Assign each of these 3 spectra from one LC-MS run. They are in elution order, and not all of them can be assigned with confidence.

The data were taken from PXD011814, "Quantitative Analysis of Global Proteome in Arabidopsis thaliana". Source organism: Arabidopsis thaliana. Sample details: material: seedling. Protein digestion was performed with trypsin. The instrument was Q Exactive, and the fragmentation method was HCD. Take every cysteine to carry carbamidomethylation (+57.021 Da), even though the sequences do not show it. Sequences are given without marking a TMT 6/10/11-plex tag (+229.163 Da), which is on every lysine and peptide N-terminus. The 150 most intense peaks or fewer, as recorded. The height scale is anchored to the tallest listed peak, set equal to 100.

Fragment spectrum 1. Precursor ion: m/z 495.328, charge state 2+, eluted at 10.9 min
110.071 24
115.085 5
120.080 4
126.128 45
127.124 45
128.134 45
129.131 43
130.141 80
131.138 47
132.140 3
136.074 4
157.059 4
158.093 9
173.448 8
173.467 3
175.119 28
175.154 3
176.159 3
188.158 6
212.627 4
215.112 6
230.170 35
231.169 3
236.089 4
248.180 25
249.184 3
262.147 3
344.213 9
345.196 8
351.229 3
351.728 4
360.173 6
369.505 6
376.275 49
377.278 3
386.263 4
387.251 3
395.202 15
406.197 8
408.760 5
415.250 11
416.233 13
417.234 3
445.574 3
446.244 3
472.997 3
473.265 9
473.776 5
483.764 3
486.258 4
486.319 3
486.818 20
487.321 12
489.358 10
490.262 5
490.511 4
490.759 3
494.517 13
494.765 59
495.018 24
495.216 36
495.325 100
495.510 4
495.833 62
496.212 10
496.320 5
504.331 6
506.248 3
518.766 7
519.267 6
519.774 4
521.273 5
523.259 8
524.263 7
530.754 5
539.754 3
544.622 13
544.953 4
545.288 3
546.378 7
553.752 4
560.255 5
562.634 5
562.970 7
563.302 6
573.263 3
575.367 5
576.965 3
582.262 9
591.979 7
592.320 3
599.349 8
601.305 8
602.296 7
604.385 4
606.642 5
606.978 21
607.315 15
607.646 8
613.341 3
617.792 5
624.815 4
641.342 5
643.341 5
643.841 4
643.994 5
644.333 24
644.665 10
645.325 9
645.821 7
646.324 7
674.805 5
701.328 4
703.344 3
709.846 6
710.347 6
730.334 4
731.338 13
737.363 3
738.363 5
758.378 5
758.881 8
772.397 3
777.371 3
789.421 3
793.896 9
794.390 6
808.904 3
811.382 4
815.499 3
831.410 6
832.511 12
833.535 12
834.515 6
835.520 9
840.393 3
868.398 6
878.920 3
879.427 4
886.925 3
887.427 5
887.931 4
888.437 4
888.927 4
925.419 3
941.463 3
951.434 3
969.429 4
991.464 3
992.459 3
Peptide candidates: no reliable match
Observed mass: 988.641 Da

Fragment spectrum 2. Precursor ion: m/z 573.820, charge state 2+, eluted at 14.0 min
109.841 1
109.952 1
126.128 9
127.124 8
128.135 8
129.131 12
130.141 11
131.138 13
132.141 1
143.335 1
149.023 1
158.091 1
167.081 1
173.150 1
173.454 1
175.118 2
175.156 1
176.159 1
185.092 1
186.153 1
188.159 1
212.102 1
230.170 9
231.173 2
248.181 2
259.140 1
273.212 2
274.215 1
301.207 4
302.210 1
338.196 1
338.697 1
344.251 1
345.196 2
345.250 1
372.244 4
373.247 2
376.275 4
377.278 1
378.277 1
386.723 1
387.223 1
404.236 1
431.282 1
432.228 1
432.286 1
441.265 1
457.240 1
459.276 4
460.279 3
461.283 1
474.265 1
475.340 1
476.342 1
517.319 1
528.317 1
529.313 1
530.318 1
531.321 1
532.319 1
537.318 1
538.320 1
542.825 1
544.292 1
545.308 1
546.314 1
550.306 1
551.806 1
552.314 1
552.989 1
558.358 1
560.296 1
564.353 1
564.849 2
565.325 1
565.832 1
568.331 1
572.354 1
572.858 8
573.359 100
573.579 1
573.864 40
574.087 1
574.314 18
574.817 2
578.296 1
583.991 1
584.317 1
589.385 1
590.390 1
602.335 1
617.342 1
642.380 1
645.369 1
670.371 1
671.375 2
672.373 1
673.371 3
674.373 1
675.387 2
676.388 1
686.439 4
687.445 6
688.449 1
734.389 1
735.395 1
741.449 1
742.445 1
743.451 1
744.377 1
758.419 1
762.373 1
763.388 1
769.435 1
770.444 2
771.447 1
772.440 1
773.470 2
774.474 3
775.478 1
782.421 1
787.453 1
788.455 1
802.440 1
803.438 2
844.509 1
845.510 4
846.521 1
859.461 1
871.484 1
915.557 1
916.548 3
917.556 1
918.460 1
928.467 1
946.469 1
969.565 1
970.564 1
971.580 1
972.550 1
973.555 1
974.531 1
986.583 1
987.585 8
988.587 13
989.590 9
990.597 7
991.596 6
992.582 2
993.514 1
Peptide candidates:
1. DSLQPTTR (fair)
Observed mass: 1145.625 Da
Peaks accounted for:
131.138	tag reporter
129.131	tag reporter
130.141	tag reporter
126.128	tag reporter
230.170	tag ion
128.135	tag reporter
127.124	tag reporter
673.371	b_4
345.196	b_1
175.118	y_1
231.173	tag ion+i
802.440	y_7
674.373	b_4+i
132.141	tag reporter+i
545.308	b_3
457.240	y_4-NH3
474.265	y_4
158.091	y_1-NH3
432.228	b_2
259.140	y_2-NH3
404.236	a_2
546.314	b_3+i
517.319	a_3
584.317	y_5-H2O
Likely interfering peptide: AASPNVK/2 at m/z 572.86, with b_2 372.244, y_1 376.275, b_3 459.276, y_2 475.340, y_3 589.385, b_5 670.371, y_4 686.439, b_6 769.435, y_5 773.470, y_6 844.509

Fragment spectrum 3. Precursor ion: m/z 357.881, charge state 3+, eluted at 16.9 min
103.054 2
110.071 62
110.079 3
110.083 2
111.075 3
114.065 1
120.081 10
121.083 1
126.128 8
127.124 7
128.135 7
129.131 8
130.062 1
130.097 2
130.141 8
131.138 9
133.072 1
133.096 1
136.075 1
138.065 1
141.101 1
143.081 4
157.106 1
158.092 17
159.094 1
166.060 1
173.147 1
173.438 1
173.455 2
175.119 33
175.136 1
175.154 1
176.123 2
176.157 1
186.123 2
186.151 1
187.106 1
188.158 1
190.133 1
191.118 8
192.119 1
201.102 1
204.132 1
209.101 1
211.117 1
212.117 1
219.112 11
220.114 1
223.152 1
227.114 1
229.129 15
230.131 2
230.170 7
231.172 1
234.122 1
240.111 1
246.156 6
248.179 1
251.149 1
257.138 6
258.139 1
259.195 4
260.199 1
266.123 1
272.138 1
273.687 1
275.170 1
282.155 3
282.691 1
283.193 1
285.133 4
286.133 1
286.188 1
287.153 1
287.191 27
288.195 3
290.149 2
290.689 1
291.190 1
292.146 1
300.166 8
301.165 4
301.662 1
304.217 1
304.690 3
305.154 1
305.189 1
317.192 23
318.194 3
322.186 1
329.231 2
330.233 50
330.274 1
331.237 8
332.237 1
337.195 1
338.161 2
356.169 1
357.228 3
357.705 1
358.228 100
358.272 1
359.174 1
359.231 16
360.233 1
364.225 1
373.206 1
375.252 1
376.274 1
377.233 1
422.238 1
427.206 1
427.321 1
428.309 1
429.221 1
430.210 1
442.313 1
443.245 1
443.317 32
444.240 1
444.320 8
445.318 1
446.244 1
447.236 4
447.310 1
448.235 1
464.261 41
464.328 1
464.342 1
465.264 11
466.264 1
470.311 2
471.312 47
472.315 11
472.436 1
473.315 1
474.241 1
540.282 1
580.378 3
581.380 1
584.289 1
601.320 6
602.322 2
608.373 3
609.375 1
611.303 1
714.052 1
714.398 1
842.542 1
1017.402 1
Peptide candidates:
1. GALHFAAR (good)
Theoretical neutral mass: 1070.6188 Da
Intensity explained: 75%
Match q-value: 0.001
Observed mass: 1070.621 Da
Peaks accounted for:
110.071	immonium H
330.233	a_2
471.312	b_3
464.261	y_4
175.119	y_1
443.317	a_3
287.191	b_1
317.192	y_3
158.092	y_1-NH3
229.129	y_2-NH3
219.112	int FA
472.315	b_3+i
465.264	y_4+i
120.081	immonium F
131.138	tag reporter
130.141	tag reporter
129.131	tag reporter
191.118	int FA-CO
444.320	a_3+i
126.128	tag reporter
300.166	y_3-NH3
331.237	a_2+i
230.170	tag ion
127.124	tag reporter
128.135	tag reporter
246.156	y_2
601.320	y_5
257.138	int HF-CO
301.165	y_5^2
447.236	y_4-NH3
285.133	int HF
259.195	a_1
143.081	int AA
288.195	b_1+i
111.075	immonium H+i
318.194	y_3+i
608.373	b_4
304.690	b_4^2
580.378	a_4
290.149	int FAA
602.322	y_5+i
176.123	y_1+i
230.131	y_2-NH3+i
121.083	immonium F+i
220.114	int FA+i
305.189	b_4^2+i
473.315	b_3+2i
192.119	int FA-CO+i
466.264	y_4+2i
251.149	int LH
157.106	y_1-H2O
356.169	int HFA
448.235	y_4-NH3+i
258.139	int HF-CO+i
427.206	int HFAA
584.289	y_5-NH3
286.133	int HF+i
581.380	a_4+i
609.375	b_4+i
159.094	y_1-NH3+i
714.398	y_6
332.237	a_2+2i
231.172	tag ion+i
260.199	a_1+i
322.186	int ALH